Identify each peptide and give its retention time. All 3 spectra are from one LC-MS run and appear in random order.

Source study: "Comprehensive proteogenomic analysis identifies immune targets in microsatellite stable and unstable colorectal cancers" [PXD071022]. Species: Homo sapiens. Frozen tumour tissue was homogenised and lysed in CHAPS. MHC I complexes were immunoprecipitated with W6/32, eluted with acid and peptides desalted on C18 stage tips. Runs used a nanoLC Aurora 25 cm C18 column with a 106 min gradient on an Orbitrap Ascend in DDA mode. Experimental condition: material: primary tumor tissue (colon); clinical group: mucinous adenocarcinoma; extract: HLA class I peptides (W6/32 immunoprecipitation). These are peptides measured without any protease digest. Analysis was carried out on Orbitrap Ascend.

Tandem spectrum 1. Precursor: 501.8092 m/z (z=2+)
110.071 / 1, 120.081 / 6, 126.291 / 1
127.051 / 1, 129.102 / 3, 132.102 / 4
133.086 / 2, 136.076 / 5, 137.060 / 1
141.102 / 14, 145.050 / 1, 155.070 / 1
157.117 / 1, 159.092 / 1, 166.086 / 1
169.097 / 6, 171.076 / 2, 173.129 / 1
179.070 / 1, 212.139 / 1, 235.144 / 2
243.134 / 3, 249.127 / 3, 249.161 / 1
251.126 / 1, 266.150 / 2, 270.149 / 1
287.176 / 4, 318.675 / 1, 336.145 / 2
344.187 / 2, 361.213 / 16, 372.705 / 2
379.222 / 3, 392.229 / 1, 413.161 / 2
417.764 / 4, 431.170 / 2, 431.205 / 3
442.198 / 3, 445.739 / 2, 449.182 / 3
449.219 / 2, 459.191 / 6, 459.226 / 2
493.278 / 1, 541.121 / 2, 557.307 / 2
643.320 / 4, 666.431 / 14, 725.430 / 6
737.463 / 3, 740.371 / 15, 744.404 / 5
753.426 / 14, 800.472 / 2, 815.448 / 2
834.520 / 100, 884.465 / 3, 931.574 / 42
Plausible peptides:
1. APPAPRPLAL, 0.99
Matched peaks: {"132.102": "y1 +L", "666.431": "y6", "737.463": "y7 +A", "834.520": "y8 +P", "417.764": "y8++", "931.574": "y9 +P", "169.097": "b2 +AP", "266.150": "b3 +P", "800.472": "b8", "392.229": "b8-NH3++", "141.102": "a2"}
Recorded at 67.0 min

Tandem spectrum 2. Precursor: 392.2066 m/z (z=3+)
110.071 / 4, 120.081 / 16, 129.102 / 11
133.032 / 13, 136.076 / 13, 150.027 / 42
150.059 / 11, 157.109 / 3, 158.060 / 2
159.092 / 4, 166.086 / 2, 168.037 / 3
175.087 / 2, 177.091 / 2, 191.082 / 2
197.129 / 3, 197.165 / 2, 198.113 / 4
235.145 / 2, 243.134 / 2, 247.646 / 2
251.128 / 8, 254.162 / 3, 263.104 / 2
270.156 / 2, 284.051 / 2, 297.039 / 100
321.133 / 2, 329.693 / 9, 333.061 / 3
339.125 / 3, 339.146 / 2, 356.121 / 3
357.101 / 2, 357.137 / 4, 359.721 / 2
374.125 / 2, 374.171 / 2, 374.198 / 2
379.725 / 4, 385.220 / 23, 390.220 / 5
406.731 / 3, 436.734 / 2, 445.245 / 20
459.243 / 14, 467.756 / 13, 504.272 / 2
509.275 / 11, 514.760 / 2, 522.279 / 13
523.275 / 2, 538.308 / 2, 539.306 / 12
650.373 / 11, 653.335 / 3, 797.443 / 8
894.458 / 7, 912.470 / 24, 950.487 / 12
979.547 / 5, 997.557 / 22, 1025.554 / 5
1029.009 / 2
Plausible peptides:
1. RLDHKFDLM, 0.99
Matched peaks: {"150.059": "y1 +M", "653.335": "y5", "385.220": "b3 +RLD", "522.279": "b4 +H", "650.373": "b5 +K", "797.443": "b6 +F", "912.470": "b7 +D", "1025.554": "b8 +L", "504.272": "b4-H2O", "390.220": "b6-H2O++", "894.458": "b7-H2O", "997.557": "a8", "110.071": "immonium H", "120.081": "immonium F"}
Recorded at 62.0 min

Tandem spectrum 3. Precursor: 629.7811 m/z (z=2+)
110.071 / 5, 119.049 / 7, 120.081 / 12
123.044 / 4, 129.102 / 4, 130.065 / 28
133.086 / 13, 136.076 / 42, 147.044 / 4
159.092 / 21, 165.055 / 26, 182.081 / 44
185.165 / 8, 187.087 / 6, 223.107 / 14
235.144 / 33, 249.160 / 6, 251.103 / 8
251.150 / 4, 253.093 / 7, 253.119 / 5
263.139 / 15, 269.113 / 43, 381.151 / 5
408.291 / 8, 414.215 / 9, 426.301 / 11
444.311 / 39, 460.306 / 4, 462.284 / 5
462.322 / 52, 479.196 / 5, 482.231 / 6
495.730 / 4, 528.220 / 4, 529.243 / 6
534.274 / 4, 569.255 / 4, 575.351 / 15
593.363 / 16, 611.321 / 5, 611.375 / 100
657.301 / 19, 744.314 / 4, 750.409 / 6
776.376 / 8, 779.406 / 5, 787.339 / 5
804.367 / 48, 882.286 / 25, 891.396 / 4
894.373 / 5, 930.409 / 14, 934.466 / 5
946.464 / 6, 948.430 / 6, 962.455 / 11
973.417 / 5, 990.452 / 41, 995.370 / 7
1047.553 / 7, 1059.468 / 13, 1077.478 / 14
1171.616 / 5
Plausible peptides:
1. YLHDQFWSY, 0.99
Matched peaks: {"182.081": "y1 +Y", "269.113": "y2 +S", "414.215": "b3 +YLH", "529.243": "b4 +D", "657.301": "b5 +Q", "804.367": "b6 +F", "990.452": "b7 +W", "495.730": "b7++", "1077.478": "b8 +S", "251.103": "y2-H2O", "787.339": "b6-NH3", "973.417": "b7-NH3", "1059.468": "b8-H2O", "249.160": "a2", "776.376": "a6", "962.455": "a7", "381.151": "internal-HDQ", "528.220": "internal-HDQF", "110.071": "immonium H", "120.081": "immonium F", "136.076": "immonium Y", "159.092": "immonium W"}
Recorded at 92.5 min